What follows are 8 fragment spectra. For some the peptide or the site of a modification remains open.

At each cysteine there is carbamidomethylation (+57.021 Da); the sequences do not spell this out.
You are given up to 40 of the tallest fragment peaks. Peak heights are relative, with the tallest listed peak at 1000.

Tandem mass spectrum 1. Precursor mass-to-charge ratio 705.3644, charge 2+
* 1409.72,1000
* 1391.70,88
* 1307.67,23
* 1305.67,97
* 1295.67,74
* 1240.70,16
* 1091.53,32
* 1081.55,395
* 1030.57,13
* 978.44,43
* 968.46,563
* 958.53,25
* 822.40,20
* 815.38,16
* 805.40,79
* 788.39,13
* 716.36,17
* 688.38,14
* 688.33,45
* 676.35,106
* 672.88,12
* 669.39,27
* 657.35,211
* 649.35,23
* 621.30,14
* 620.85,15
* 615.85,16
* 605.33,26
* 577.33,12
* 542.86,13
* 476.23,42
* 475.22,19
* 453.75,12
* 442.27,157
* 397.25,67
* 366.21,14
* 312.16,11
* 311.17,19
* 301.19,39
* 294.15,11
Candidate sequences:
#1 NK[+86.0368]IYESIEEAK (90%)
Fragment annotation:
- 476.23: y4
- 676.35: y6
- 805.40: y7
- 968.46: y8
- 1081.55: y9
- 1295.67: y10
- 442.27: b3
- 605.33: b4
- 311.17: b2-H2O
- 312.16: b2-NH3
- 716.36: b5-H2O
- 301.19: a2
- 1409.72: precursor

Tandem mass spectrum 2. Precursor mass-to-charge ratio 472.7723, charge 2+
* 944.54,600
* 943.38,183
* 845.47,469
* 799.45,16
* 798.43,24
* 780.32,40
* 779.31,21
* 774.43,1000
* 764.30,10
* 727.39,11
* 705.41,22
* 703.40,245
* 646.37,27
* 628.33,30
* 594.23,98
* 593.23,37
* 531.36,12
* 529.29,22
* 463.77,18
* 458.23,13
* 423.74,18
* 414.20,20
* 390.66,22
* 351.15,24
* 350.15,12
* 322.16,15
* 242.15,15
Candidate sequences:
#1 VAAGDK[+86.0368]VAK (90%)
Fragment annotation:
- 646.37: y5
- 703.40: y6
- 774.43: y7
- 845.47: y8
- 242.15: b3
- 628.33: b6
- 727.39: b7
- 798.43: b8
- 463.77: precursor-H2O++
- 944.54: precursor

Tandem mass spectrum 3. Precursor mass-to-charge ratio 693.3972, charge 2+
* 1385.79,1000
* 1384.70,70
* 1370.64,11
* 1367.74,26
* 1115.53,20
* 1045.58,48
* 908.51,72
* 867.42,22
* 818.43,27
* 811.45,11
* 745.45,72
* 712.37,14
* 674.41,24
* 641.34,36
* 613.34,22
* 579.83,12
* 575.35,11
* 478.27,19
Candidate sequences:
#1 LNLHYAVVSK[+86.0368]R (85%)
Fragment annotation:
- 575.35: y4
- 674.41: y5
- 745.45: y6
- 908.51: y7
- 1045.58: y8
- 579.83: y9++
- 478.27: b4
- 641.34: b5
- 712.37: b6
- 811.45: b7
- 613.34: a5
- 1385.79: precursor

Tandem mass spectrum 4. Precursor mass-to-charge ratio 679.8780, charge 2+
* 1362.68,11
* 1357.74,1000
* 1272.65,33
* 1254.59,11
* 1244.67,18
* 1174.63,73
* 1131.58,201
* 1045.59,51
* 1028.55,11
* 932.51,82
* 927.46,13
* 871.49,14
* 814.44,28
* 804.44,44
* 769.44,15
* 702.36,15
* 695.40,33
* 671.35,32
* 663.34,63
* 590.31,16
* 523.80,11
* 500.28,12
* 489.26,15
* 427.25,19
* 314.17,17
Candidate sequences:
#1 ALEIQK[+86.0368]TGGLDK (90%)
Fragment annotation:
- 489.26: y5
- 590.31: y6
- 804.44: y7
- 932.51: y8
- 1045.59: y9
- 1174.63: y10
- 314.17: b3
- 427.25: b4
- 769.44: b6
- 1028.55: y9-NH3

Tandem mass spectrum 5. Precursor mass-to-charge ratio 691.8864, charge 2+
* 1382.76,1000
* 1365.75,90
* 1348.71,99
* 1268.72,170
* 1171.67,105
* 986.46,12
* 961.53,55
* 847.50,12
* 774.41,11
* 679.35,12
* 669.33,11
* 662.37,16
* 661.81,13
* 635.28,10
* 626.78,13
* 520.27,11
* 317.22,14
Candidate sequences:
#1 NPPINTK[+86.0368]SQAVK (35%)
Fragment annotation:
- 317.22: y3
- 961.53: y8
- 1171.67: y10
- 1268.72: y11
- 1382.76: precursor

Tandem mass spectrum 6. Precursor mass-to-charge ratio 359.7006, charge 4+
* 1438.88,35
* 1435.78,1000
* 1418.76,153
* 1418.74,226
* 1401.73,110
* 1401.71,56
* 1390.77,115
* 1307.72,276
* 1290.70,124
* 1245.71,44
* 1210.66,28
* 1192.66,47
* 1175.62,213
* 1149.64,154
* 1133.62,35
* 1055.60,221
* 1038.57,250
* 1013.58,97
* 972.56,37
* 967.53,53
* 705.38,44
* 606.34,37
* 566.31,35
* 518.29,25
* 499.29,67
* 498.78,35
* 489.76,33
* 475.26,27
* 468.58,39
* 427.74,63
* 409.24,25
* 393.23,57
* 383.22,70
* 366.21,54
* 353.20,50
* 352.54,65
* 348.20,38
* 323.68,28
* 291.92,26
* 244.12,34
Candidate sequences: unknown

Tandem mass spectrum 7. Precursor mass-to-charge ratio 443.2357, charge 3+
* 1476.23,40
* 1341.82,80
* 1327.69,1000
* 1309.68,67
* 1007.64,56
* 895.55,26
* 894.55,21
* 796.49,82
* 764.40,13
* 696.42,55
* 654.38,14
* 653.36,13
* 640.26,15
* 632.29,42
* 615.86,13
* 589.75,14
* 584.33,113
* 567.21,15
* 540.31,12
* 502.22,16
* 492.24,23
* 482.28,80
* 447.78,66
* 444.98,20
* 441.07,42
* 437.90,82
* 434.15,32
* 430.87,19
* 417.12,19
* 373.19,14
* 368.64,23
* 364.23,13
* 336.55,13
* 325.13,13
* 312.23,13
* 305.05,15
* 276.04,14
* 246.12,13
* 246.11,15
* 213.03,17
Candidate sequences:
#1 CCIVVK[+86.0368]HLGR (90%)
Fragment annotation:
- 482.28: y4
- 696.42: y5
- 894.55: y7
- 447.78: y7++
- 1007.64: y8
- 336.55: y8+++
- 584.33: y9++
- 434.15: b3
- 632.29: b5
- 492.24: b7++
- 1327.69: precursor
- 312.23: int. IVV
- 373.19: int. CIV

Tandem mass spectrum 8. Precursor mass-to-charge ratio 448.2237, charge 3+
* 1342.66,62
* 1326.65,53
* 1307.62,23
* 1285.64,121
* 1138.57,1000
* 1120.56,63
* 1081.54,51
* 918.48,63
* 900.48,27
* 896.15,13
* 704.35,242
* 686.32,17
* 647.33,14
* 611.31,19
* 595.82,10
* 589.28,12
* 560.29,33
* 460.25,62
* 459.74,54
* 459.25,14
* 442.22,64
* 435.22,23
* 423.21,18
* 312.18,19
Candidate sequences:
#1 GFGYK[+86.0368]GSTFHR (90%)
Fragment annotation:
- 312.18: y2
- 459.25: y3
- 560.29: y4
- 647.33: y5
- 704.35: y6
- 918.48: y7
- 459.74: y7++
- 1081.54: y8
- 1138.57: y9
- 1285.64: y10
- 1120.56: y9-H2O
- 442.22: precursor-H2O+++
- 1342.66: precursor
- 435.22: int. GYK[+86.0368]
- 460.25: y7++ isotope

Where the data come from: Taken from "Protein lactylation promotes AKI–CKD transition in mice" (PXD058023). The sample originates from Mus musculus. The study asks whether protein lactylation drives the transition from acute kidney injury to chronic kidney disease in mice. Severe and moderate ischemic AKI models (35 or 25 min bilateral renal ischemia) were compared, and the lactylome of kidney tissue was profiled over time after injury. Proteins were cut into peptides with trypsin. Measurements were performed with timsTOF Pro as the instrument. The software merged each recognised isotope cluster into one peak at charge 1.